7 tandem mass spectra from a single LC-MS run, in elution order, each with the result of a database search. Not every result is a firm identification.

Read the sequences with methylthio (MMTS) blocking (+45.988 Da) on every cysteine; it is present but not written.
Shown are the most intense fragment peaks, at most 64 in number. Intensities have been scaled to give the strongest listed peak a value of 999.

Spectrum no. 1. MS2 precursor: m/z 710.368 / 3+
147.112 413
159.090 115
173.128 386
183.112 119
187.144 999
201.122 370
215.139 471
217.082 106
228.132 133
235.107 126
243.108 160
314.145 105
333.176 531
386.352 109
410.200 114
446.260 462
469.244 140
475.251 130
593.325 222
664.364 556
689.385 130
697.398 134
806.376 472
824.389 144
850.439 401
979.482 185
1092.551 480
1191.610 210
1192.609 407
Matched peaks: -
Candidate sequences: unassigned

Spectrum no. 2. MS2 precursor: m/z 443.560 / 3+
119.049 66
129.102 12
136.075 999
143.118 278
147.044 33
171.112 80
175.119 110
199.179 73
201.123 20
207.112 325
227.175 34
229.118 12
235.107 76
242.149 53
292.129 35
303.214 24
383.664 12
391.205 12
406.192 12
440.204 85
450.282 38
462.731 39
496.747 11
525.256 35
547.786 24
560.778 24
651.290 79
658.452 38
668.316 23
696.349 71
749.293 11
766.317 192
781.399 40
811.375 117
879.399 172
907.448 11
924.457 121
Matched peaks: -
Candidate sequences: unknown

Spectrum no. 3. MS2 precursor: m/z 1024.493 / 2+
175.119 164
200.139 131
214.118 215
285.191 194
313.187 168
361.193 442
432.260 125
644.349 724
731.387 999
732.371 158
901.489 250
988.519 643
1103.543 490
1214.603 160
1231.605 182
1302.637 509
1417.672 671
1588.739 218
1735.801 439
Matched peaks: -
Candidate sequences: unidentified

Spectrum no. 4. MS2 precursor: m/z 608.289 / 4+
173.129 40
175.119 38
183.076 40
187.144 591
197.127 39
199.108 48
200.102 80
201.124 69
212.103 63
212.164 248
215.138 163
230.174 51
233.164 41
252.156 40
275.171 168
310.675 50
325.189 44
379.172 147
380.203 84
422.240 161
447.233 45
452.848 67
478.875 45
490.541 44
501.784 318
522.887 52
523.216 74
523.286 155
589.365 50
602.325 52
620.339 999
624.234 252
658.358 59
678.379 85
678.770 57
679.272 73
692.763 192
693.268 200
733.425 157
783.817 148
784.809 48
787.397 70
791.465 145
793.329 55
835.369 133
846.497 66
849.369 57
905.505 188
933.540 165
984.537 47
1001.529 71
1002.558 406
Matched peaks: -
Candidate sequences: not identified

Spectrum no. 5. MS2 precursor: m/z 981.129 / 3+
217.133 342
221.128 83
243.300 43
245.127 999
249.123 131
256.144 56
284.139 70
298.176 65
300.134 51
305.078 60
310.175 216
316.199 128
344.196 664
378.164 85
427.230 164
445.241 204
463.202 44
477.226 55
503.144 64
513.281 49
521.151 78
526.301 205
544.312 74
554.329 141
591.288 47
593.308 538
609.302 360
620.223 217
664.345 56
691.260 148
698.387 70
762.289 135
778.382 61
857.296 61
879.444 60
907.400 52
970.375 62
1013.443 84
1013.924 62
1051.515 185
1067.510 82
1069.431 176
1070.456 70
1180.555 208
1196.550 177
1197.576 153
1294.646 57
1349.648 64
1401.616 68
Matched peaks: -
Candidate sequences: no peptide assigned

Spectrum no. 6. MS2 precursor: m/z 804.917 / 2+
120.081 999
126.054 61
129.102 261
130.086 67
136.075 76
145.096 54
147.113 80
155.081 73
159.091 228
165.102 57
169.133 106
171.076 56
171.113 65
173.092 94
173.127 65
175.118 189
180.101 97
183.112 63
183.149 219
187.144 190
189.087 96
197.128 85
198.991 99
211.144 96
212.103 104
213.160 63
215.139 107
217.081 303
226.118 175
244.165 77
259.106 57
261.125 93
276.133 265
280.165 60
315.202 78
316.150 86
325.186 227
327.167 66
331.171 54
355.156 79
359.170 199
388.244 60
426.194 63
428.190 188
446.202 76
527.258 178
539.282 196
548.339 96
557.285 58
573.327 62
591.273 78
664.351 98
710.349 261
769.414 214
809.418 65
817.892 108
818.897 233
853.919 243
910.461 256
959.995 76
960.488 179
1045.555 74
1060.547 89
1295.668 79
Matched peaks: -
Candidate sequences: no reliable match

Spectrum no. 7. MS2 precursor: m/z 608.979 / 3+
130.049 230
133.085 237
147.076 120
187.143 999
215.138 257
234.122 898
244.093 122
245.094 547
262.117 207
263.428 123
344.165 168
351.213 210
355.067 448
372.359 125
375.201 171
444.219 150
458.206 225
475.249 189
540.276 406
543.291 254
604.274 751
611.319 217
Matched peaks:
a2	234.122
y5	604.274
b2-NH3	245.094
y5-CH4SO	540.276
b5-H2O	543.291
y1-NH3	130.049
int(PM[Oxidation]VN)	458.206
y6-CH4SO	611.319
b2	262.117
b3	375.201
int(PM[Oxidation]V)	344.165
b4-H2O	444.219
y2-NH3	244.093
y1	147.076
Candidate sequences:
  NFISVLESFLAPM[Oxidation]VNQ [0.80]

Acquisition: The origin of the sample is Saccharomyces cerevisiae. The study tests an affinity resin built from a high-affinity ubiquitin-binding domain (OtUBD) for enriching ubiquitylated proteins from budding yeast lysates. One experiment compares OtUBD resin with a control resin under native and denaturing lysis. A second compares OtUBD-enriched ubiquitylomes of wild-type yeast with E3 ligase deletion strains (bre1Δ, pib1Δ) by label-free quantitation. Conditions of this sample: material: whole cell lysate, affinity pulldown eluate; medium: YPD; time: mid-exponential phase. Peptides were produced with trypsin as the protease. Instrument for these spectra: Q Exactive.